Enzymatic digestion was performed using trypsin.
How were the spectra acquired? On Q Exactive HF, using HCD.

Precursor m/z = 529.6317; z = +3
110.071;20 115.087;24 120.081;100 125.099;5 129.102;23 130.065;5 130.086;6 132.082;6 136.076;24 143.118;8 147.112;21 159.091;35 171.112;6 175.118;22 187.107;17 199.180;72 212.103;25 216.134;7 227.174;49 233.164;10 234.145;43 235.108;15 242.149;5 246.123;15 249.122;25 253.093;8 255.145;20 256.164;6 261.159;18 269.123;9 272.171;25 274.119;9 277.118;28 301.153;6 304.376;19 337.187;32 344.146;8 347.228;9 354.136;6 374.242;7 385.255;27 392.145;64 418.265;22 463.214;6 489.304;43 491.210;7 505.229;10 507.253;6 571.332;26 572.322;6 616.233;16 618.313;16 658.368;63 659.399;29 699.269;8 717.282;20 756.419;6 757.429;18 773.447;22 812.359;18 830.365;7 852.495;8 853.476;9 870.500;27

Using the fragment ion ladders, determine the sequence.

The 3+ precursor at m/z 529.6317 corresponds to a neutral mass of 1585.873 Da.

The y series goes from the C-terminus, and its starting value is water plus a proton (19.018):
y1 147.112: +128.094 = K
y2 234.145: +87.033 = S
y3 347.228: +113.083 = L/I
y4 418.265: +71.037 = A
y5 489.304: +71.039 = A
y7 659.399: +170.095 = possibly A + V, or G + L/I
y8 773.447: +114.048 = N
y9 870.500: +97.053 = P
Subtract the last y ion from the whole peptide (MH+): 716.38 = a gap (residues unknown)

Here is the b series, read from the N-terminus and starting from a proton (1.007):
b2 227.174: +226.167 = perhaps L/I + L/I
b3 374.242: +147.068 = F
b5 618.313: +244.071 = possibly D + E, or M(+15.99) + P

b 618.313 plus y 870.500 differs from the neutral mass plus two protons by 99.07 = V

Result: (226.167 Da)F(244.071 Da)VPN(170.095 Da)AALSK, incomplete where a mass is shown. L is written for L/I.

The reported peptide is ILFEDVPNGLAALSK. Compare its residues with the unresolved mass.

IL accounts for the 226.167 gap (calc. 226.168).
ED accounts for the 244.071 gap (calc. 244.070).
GL accounts for the 170.095 gap (calc. 170.106).
Its calculated mass is 1585.872 Da, and the precursor gives 1585.873.

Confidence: 0.99
Peak annotations: immonium F at 120.08, a2 at 199.18, FED internal at 392.15, b2 at 227.17, y2 at 234.15, y5 at 489.30, y7 at 659.40, y9 at 870.50, y1-H2O at 129.10, y8 at 773.45, y4 at 418.27, y1 at 147.11, b5 at 618.31, LFED internal at 505.23, y3 at 347.23, PNG internal at 269.12, y9-NH3 at 853.48, y9-H2O at 852.50, EDV internal at 344.15, FEDV internal at 491.21, b3 at 374.24, y2-H2O at 216.13, y1-NH3 at 130.09, y8-NH3 at 756.42, LAA internal at 256.16, GLA internal at 242.15